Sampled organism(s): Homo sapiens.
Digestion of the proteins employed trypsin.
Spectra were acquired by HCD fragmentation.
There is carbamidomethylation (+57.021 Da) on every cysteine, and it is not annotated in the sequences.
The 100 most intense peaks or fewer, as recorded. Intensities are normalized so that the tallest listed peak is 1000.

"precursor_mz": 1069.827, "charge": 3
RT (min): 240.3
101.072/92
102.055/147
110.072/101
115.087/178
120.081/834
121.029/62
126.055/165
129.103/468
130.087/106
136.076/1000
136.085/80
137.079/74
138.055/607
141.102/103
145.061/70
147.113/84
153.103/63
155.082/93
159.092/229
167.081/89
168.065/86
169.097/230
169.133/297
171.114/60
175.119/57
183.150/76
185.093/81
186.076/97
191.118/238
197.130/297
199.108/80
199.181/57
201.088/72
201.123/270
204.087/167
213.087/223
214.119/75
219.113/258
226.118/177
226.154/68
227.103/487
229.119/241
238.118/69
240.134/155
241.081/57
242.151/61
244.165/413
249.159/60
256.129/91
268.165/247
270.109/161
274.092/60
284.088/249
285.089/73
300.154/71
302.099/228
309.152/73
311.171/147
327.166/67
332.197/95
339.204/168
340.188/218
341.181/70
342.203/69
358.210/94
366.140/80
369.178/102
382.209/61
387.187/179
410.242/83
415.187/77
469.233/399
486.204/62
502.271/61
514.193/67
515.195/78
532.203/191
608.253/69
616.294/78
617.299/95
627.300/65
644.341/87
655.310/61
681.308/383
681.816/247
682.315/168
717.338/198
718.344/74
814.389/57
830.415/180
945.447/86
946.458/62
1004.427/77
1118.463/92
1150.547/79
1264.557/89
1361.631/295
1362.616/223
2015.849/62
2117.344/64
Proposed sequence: EGDIPEIEWWDSYIIPN(deam)GFDLTEENPK, probability 90%
Modified residues: deamidation on N17 | Molecular formula: C147H207N31O50 | Protein: U4/U6 small nuclear ribonucleoprotein Prp3 (PRPF3, O43395) | Protein's organism: Homo sapiens | Measured neutral mass: 3206.459 Da | Order not shown by the fragments: E1-D3, P5-I15, N17-F19
Labelled peaks: 102.055: a1 | 120.081: immonium F | 129.103: y1-H2O | 130.087: y1-NH3 | 136.076: immonium Y | 137.079: immonium Y 13C | 147.113: y1 | 159.092: immonium W | 226.154: y2-H2O | 244.165: y2 | 270.109: PN(deam)G internal | 284.088: b3-H2O | 285.089: b3-H2O 13C | 302.099: b3 | 340.188: IPE internal | 341.181: y3-NH3 | 358.210: y3 | 387.187: a4 | 415.187: b4 | 469.233: y4-H2O | 532.203: PN(deam)GFD internal | 616.294: y5 | 655.310: PEIEW internal | 681.308: y12(2+) | 681.816: y12(2+) 13C | 682.315: y12(2+) 13C2 | 717.338: y6 | 718.344: y6 13C | 830.415: y7 | 945.447: y8 | 946.458: y8 13C | 1264.557: y11 | 1361.631: y12